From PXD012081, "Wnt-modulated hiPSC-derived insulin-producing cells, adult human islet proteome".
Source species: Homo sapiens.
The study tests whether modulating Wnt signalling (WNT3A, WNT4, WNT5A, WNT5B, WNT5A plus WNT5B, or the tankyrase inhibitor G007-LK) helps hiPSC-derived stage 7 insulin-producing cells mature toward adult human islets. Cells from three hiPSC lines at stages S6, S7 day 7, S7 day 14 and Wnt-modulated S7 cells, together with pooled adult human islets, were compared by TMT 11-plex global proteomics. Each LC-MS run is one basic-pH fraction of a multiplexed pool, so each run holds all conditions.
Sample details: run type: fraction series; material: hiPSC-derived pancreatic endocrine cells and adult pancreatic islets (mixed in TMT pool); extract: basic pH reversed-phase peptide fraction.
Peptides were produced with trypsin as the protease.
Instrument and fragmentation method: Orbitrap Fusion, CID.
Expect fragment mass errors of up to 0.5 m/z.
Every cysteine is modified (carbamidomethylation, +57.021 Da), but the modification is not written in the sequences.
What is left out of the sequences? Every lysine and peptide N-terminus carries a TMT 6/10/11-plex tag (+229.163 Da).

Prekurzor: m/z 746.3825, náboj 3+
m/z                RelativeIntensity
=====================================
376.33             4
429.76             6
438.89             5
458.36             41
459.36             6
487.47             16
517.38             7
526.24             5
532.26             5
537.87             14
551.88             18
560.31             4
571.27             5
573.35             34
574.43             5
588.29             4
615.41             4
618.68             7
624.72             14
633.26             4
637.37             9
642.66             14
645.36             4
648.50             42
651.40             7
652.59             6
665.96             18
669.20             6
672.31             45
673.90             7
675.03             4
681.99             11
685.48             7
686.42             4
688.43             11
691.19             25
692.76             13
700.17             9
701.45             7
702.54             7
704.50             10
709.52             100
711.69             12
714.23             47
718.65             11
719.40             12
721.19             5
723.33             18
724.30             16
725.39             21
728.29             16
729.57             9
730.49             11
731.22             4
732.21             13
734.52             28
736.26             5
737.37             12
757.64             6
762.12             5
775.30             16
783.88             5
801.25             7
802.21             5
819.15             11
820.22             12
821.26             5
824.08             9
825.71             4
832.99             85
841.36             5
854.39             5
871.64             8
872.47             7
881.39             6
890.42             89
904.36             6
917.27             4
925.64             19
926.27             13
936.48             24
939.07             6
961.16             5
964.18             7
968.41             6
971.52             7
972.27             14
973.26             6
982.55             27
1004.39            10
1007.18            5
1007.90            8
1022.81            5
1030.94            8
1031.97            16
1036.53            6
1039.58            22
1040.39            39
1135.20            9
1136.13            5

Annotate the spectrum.
* 458.36 = y4
* 573.35 = y5 +D
* 688.43 = y6 +D
* 961.16 = y18^2
* 517.38 = b3 +SLS
* 588.29 = b4 +A
* 645.36 = b5 +G
* 702.54 = b6 +G
* 487.47 = b8^2 +RD
* 551.88 = b9^2 +E
* 637.37 = b11^2 +GN
* 775.30 = b13^2 +YL
* 832.99 = b14^2 +D
* 890.42 = b15^2 +D
* 926.27 = b16^2 +A
* 982.55 = b17^2 +L
* 1031.97 = b18^2 +V
* 824.08 = b14-18^2
* 459.36 = y4 isotope
* 574.43 = y5 isotope

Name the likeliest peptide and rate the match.
SLSAGGRDEGNYLDDALVR (confidence 99%)

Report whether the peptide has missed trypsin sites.
1 missed, following R7.